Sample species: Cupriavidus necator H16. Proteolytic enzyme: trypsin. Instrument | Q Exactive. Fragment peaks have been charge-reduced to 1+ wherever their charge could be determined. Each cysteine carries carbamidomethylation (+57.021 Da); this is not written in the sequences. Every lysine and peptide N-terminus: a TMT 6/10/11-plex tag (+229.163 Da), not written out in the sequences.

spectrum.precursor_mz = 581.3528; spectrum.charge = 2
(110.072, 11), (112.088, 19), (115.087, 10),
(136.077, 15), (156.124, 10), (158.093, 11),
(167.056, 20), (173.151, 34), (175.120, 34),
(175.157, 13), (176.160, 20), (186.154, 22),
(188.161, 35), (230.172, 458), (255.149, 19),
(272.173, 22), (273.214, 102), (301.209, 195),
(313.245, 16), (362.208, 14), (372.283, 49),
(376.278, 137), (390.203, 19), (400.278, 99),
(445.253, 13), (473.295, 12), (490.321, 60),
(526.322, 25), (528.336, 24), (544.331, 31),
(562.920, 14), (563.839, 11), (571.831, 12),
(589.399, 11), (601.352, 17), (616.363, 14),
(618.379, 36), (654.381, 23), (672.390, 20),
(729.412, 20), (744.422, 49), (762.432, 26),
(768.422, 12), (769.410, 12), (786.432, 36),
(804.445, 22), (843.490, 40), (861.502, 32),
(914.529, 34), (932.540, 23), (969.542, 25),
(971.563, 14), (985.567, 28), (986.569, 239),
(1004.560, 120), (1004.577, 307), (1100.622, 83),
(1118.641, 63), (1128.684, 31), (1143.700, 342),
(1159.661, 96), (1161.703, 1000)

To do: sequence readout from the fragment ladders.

The 2+ precursor at m/z 581.3528 corresponds to a neutral mass of 1160.691 Da.

y fragments, read from the C-terminus, starting with one water and one proton (19.018):
y1 376.278: +357.260 = K(+229.16)
y2 490.321: +114.043 = N
y3 618.379: +128.058 = Q
y5 762.432: +144.053 = possibly G + S
y6 861.502: +99.070 = V
What remains between the final y ion and the whole peptide (MH+)? 300.20 = A with the terminal +229.16

The b series goes from the N-terminus, and its starting value is a proton (1.007):
b1 301.209: +300.202 = A with the terminal +229.16
b2 400.278: +99.069 = V
b4 544.331: +144.053 = possibly G + S
b5 672.390: +128.059 = Q
b6 786.432: +114.042 = N
Mass difference, last b ion to MH+ minus H2O: 357.26 = K(+229.16)

Partial sequence: AV[144.053]QNK.

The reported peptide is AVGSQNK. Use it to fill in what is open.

GS accounts for the 144.053 gap (calc. 144.053).
Calculated mass 1160.692 Da; observed 1160.691 Da.

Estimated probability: 98%
Explained peaks: 230.172 -> cleaved tag, 273.214 -> a1, 301.209 -> b1, 372.283 -> a2, 376.278 -> y1, 400.278 -> b2, 473.295 -> y2-NH3, 490.321 -> y2, 526.322 -> b4-H2O, 544.331 -> b4, 601.352 -> y3-NH3, 618.379 -> y3, 654.381 -> b5-H2O, 672.390 -> b5, 744.422 -> y5-H2O, 762.432 -> y5, 768.422 -> b6-H2O, 769.410 -> b6-NH3, 786.432 -> b6, 843.490 -> y6-H2O, 861.502 -> y6, 1161.703 -> parent